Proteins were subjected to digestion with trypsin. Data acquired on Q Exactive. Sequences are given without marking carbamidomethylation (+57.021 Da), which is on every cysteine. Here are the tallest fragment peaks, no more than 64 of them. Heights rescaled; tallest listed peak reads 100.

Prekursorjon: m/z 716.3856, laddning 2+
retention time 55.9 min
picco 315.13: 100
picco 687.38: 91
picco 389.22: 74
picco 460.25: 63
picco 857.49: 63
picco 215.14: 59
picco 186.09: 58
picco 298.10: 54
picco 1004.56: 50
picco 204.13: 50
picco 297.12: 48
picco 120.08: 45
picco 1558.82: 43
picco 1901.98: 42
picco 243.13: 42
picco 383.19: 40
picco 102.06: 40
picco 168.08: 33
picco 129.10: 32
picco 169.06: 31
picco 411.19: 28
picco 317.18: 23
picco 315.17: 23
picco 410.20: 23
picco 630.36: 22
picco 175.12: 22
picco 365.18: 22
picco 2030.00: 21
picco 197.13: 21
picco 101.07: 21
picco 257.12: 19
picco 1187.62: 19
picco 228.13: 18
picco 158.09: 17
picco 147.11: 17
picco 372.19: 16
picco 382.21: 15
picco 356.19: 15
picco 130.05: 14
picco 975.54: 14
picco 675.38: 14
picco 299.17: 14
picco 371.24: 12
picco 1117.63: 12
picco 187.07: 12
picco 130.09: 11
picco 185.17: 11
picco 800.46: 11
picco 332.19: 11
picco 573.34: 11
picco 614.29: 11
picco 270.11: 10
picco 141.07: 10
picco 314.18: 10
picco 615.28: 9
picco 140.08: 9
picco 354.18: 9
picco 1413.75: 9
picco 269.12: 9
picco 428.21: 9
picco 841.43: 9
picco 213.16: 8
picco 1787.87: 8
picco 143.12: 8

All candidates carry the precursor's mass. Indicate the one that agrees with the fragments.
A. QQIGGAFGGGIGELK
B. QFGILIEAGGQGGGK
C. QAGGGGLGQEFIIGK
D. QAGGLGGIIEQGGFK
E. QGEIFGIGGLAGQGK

E, that is, QGEIFGIGGLAGQGK. Match counts for b and y ions: 2 for A, 2 for B, 3 for C, 2 for D and 15 for E.

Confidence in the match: almost certain, 99%
Assignments: a1+ = 101.07, Imm-E = 102.06, Imm-F = 120.08, y1-H2O+ = 129.10, y1-NH3+ = 130.09, y1+ = 147.11, a2+ = 158.09, b2-H2O+ = 168.08, b2-NH3+ = 169.06, b2+ = 186.09, internal GE = 187.07, y2+ = 204.13, internal EI-CO = 215.14, internal GIG = 228.13, internal EI = 243.13, internal AGQ = 257.12, b3-H2O+ = 297.12, b3-NH3+ = 298.10, internal GGLA = 299.17, y3-H2O+ = 314.18, b3+ = 315.13, y3-NH3+ = 315.17, y3+ = 332.19, y4-NH3+ = 372.19, y4+ = 389.22, b4-H2O+ = 410.20, b4-NH3+ = 411.19, b4+ = 428.21, y5+ = 460.25, y6+ = 573.34, b6-H2O+ = 614.29, b6-NH3+ = 615.28, y7+ = 630.36, y8+ = 687.38, y9+ = 800.46, b9-H2O+ = 841.43, y10+ = 857.49, y11+ = 1004.56, y12+ = 1117.63